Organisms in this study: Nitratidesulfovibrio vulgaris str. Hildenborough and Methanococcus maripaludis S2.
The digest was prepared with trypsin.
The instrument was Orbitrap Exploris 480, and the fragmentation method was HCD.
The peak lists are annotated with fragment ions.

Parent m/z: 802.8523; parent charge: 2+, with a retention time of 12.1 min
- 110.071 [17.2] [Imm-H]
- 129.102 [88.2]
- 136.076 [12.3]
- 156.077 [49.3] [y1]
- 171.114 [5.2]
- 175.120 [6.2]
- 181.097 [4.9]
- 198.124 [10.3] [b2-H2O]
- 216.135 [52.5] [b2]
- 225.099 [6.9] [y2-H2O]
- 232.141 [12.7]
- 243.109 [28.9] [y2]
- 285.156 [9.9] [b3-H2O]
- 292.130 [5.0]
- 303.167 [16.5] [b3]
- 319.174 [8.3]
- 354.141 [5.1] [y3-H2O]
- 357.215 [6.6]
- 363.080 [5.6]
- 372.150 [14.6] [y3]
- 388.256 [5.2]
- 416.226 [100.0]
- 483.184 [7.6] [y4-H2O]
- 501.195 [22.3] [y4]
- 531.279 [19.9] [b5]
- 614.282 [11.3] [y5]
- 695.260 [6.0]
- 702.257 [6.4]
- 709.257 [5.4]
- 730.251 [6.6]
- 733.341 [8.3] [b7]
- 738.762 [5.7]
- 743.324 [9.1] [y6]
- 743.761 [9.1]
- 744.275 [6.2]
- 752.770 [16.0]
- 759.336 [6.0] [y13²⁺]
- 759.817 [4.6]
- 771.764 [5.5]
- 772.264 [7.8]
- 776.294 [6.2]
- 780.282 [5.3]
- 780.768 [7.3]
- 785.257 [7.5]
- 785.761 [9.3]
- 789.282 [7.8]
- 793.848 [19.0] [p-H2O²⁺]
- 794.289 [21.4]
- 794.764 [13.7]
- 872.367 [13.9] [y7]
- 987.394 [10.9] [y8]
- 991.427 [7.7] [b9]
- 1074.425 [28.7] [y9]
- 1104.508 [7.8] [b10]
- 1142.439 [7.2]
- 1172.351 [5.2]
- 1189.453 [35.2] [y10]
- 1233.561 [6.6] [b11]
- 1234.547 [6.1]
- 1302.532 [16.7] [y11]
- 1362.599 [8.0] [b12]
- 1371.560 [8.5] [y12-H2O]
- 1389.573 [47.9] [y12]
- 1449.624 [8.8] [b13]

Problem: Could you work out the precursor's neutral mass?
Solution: 1603.690 Da, which is the difference m/z − 1.00728 multiplied by 2.

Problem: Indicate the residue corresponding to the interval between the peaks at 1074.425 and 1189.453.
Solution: Taking the difference yields 115.028, in agreement with aspartate (D), residue mass 115.027.

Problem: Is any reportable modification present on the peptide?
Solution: Nope.

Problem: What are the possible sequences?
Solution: SKSLDSDEEIEESH
Estimated confidence: 99%

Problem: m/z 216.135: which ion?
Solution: The peak at m/z 216.135 is assigned to b2, which represents the first 2 residues (SK), charge 1+.

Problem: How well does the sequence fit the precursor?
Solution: The calculated m/z equals 802.8497; accordingly, the error equals +3.2 ppm.